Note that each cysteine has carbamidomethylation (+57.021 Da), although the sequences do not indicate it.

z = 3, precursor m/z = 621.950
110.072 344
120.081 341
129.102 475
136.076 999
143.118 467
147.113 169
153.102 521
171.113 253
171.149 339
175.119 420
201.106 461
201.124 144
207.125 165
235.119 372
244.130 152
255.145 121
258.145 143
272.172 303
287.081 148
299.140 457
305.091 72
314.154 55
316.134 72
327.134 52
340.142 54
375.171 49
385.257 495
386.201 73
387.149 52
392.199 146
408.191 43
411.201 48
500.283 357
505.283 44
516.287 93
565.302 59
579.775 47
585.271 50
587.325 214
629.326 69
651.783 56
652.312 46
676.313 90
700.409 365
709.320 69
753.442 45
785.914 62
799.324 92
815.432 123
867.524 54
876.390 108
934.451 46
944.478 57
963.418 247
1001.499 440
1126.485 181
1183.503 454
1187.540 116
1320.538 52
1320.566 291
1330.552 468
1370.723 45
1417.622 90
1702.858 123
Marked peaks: y1 +R = 175.119, y2 +P = 272.172, y3 +I = 385.257, y4 +D = 500.283, y5 +E = 629.326, y7 +SC = 876.390, y8 +S = 963.418, y9 +Y = 1126.485, y10 +G = 1183.503, y11 +H = 1320.566, y12 +P = 1417.622, y12²⁺ = 709.320, b2 +VA = 171.113, y2-NH3 = 255.145, y11-H2O²⁺ = 651.783, b2-H2O = 153.102, a2 = 143.118, internal PH-CO = 207.125, internal PH = 235.119, imm H = 110.072, imm F = 120.081, imm Y = 136.076
Best match: VAEFPHGYSSCEDIPR (99%)
Modifications: only the fixed ones | Molecular formula: C81H118N22O27S | Bonds covered: 12 of 15 | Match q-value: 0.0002 | Protein's organism: Mus musculus | Neutral mass: 1862.828 Da | Order not shown by the fragments: V1-A2, E3-F4, S10-C11

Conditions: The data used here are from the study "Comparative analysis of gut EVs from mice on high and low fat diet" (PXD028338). organism=Mus musculus. Experimental condition: material: small intestine-derived extracellular vesicles; treatment: high-fat diet; extract: ultracentrifugation and sucrose cushion EV pellet. Digest: trypsin. Instrument = Q Exactive HF.